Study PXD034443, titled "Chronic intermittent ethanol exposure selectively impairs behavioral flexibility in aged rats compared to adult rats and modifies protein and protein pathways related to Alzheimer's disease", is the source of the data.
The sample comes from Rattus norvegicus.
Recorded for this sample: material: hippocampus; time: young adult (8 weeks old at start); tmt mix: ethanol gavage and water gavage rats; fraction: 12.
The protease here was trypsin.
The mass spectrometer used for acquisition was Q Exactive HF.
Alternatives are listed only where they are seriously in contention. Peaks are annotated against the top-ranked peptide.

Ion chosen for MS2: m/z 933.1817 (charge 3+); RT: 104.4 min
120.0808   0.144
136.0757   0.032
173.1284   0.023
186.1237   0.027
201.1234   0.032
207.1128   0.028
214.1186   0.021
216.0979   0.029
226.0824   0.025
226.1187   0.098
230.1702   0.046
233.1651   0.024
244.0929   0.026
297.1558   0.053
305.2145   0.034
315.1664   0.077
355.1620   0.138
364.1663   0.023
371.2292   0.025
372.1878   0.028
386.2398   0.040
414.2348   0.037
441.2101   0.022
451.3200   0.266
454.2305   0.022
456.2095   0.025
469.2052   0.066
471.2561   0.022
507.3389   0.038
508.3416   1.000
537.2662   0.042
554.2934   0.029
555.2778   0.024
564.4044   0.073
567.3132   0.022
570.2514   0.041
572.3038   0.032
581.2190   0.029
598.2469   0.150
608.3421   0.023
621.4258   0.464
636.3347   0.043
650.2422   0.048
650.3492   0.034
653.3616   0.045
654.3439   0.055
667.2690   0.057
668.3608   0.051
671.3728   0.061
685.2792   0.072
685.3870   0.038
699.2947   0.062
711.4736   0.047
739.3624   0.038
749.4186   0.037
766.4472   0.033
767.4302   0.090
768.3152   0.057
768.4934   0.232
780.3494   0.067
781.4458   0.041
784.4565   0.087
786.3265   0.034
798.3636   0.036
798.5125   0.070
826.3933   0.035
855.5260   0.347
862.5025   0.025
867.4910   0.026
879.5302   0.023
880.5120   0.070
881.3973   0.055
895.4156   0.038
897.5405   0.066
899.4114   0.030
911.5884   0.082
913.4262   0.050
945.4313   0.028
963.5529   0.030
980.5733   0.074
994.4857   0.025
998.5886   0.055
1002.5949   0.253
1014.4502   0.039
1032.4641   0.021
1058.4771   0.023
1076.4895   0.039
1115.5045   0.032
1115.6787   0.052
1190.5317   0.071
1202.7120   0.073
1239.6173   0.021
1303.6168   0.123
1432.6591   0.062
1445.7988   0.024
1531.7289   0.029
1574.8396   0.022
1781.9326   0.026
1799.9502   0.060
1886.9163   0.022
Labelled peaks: 451.3200: y1 | 508.3416: y2 | 621.4258: y3 | 768.4934: y4 | 855.5260: y5 | 1002.5949: y6 | 1115.6787: y7 | 1202.7120: y8 | 1445.7988: y10 | 1574.8396: y11 | 1799.9502: y13 | 201.1234: b2 | 315.1664: b3 | 414.2348: b4 | 471.2561: b5 | 671.3728: b7 | 784.4565: b8 | 897.5405: b9 | 998.5886: b10 | 1781.9326: y13-H2O | 297.1558: b3-H2O | 454.2305: b5-NH3 | 653.3616: b7-H2O | 654.3439: b7-NH3 | 766.4472: b8-H2O | 767.4302: b8-NH3 | 879.5302: b9-H2O | 880.5120: b9-NH3 | 980.5733: b10-H2O | 173.1284: a2 | 386.2398: a4 | 186.1237: internal NV-CO | 214.1186: internal NV | 216.0979: internal TN | 226.0824: internal EN-H2O | 226.1187: internal PQ | 244.0929: internal EN | 355.1620: internal PQE | 371.2292: internal GSLL | 372.1878: internal TNVG | 456.2095: internal TPQE | 469.2052: internal PQEN | 598.2469: internal PQENE | 685.2792: internal PQENES | 120.0808: imm. F | 305.2145: cleaved tag
Hits:
1) VTNVGSLLLTPQENESLFSFLGK[TMTpro] (confidence 99%)
Modifications: a TMTpro tag on K23
Elemental formula: C121[13C]7H206N28[15N]2O39
Monoisotopic mass: 2796.5234 Da
Precursor error: -0.0 ppm
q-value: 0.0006
Organism: Rattus norvegicus
Order not fixed by the main ion series: V1-T2, S6-L7, P11-Q12, N14-E15